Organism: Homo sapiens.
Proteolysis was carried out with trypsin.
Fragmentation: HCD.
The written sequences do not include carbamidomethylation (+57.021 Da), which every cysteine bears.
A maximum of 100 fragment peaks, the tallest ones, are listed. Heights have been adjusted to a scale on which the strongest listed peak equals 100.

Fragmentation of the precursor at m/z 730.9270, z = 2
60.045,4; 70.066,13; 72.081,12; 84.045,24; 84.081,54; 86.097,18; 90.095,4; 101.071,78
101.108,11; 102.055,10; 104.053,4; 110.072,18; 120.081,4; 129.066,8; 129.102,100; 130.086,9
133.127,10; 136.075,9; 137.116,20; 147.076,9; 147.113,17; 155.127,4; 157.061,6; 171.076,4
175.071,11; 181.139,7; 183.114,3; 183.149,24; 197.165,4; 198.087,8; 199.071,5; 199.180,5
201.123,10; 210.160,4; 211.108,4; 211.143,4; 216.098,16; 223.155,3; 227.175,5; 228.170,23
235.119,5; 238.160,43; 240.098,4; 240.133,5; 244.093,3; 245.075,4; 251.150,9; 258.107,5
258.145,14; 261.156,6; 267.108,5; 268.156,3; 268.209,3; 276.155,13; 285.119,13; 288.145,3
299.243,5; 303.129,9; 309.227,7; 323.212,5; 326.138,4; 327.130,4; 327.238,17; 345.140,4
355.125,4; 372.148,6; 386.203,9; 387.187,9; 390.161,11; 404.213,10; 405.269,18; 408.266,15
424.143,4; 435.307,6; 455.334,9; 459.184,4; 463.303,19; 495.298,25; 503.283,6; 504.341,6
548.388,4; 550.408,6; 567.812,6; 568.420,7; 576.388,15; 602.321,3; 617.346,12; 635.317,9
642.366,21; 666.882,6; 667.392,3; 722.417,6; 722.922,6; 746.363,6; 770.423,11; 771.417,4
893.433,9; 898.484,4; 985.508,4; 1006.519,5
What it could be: {"KVVKLFNEVQEK": "99%"}
Modified residues: none | Calculated monoisotopic mass: 1459.8399 Da | Mass error: -0.3 ppm | Share of listed intensity explained: 49% | Bonds covered: 10 of 11 | Source protein: RNA cytidine acetyltransferase (NAT10, Q9H0A0) | Neutral mass: 1459.839 Da | Stretches of unproven order: N7-E8
Ions assigned: y1 (147.113) | y2 (276.155) | y3 (404.213) | y4 (503.283) | y6 (746.363) | y7 (893.433) | y8 (1006.519) | y9(2+) (567.812) | y10(2+) (617.346) | y11(2+) (666.882) | b2 (228.170) | b3 (327.238) | b4 (455.334) | b5 (568.420) | y1-H2O (129.102) | y1-NH3 (130.086) | y2-H2O (258.145) | y3-H2O (386.203) | y3-NH3 (387.187) | b2-H2O (210.160) | b2-NH3 (211.143) | b3-H2O (309.227) | b5-H2O (550.408) | a1 (101.108) | a3 (299.243) | parent-NH3(2+) (722.417) | immonium V (72.081) | immonium E-H2O (84.045) | immonium K-NH3 (84.081) | immonium L/I (86.097) | immonium Q (101.071) | immonium E (102.055) | immonium F (120.081) | parent-NH3(2+) isotope (722.922)